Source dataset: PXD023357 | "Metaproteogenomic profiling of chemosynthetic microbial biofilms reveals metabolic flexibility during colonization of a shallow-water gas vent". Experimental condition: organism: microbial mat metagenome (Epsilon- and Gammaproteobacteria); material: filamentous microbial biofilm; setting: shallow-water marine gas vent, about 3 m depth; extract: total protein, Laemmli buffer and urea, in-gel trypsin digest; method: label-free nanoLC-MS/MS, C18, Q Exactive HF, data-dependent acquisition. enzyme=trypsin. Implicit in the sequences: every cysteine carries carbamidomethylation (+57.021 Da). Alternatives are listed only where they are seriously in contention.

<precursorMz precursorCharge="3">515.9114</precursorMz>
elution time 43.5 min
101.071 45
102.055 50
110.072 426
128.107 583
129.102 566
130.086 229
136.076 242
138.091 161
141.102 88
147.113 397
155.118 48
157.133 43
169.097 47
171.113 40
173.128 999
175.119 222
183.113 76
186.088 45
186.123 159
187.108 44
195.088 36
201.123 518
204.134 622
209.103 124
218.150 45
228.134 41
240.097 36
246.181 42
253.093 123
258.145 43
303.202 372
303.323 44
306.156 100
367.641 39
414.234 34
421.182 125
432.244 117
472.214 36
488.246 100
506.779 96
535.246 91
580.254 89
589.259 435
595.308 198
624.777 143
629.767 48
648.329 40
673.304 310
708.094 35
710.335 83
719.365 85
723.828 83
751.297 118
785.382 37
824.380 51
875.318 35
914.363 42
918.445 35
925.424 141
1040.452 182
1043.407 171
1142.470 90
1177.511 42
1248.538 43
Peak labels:
m/z 102.055: imm(E)
m/z 110.072: imm(H)
m/z 129.102: y1-H2O
m/z 130.086: y1-NH3
m/z 136.076: imm(Y)
m/z 141.102: int PA-CO
m/z 147.113: y1
m/z 169.097: int PA
m/z 173.128: a2
m/z 183.113: b2-H2O
m/z 186.123: y2-H2O
m/z 187.108: y2-NH3
m/z 201.123: b2
m/z 204.134: y2
m/z 209.103: int AH
m/z 253.093: int HD
m/z 303.202: y3
m/z 306.156: int PAH
m/z 414.234: y4-H2O
m/z 421.182: int PAHD
m/z 432.244: y4
m/z 580.254: y10-H2O++
m/z 589.259: y10++
m/z 595.308: y5
m/z 624.777: y11++
m/z 673.304: y12++
m/z 710.335: y6
m/z 723.828: y13++
m/z 824.380: y7
m/z 925.424: y8
m/z 1040.452: y9
m/z 1177.511: y10
m/z 1248.538: y11
Candidate: VTPAHDTNDYEVGK
P(correct): 0.99
Other possibilities: nothing close
Modifications: none | Calculated mass: 1544.7107 Da | Precursor mass error: +1.1 ppm | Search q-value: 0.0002 | Residues the ladder does not order: none